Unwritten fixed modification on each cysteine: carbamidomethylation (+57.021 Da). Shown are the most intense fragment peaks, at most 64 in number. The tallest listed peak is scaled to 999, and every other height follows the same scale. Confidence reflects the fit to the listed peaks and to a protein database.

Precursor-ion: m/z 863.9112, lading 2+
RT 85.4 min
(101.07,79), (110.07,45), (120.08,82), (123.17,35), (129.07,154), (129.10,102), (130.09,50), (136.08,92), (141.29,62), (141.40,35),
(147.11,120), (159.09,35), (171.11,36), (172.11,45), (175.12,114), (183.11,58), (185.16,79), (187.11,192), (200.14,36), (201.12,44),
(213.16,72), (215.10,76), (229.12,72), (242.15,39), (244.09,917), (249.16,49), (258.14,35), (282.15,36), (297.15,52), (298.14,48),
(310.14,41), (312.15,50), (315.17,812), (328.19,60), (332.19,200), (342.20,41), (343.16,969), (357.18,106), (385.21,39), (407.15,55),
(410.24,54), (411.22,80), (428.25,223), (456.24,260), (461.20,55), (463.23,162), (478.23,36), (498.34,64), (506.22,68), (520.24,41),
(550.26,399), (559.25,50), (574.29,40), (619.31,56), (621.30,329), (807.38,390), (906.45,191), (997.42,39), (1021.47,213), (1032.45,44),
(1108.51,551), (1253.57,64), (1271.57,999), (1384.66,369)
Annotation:
147.11,y1 +K
332.19,y3 +GQ
463.23,y4 +M
550.26,y5 +S
621.30,y6 +A
807.38,y7 +W
906.45,y8 +V
1021.47,y9 +D
1108.51,y10 +S
1271.57,y11 +Y
1384.66,y12 +I
129.07,b2 +GA
244.09,b3 +D
343.16,b4 +V
456.24,b5 +I
619.31,b6 +Y
129.10,y1-H2O
130.09,y1-NH3
258.14,y2-NH3
315.17,y3-NH3
1253.57,y11-H2O
101.07,a2
428.25,a5
185.16,internal-VI-CO
187.11,internal-DV-CO
213.16,internal-VI
215.10,internal-DV
328.19,internal-DVI
136.08,imm. Y
159.09,imm. W
Candidates:
#1 GADVIYSDVWASMGQK (0.99)
Mods: none
Molecular formula: C76H115N19O25S
From protein: ornithine carbamoyltransferase (AXG93_2852s1150, A0A176WMB9)
Taxon: Marchantia polymorpha
Precursor neutral mass: 1725.808 Da
Order not fixed by the main ion series: G1-A2, G14-Q15

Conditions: Sample source (organism): Marchantia polymorpha. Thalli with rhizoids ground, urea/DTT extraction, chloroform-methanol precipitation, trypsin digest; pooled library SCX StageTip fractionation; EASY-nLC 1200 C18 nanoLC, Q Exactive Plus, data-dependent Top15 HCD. Conditions of this sample: run type: fraction series; material: thallus with rhizoids; pooled conditions: Tak-1, Tak-2, Mpfer-1, Mpmri-1; extract: strong cation exchange fractionation; fraction: SCX fraction 7. The proteins were cleaved with trypsin. The instrument was Q Exactive Plus, and the fragmentation method was HCD.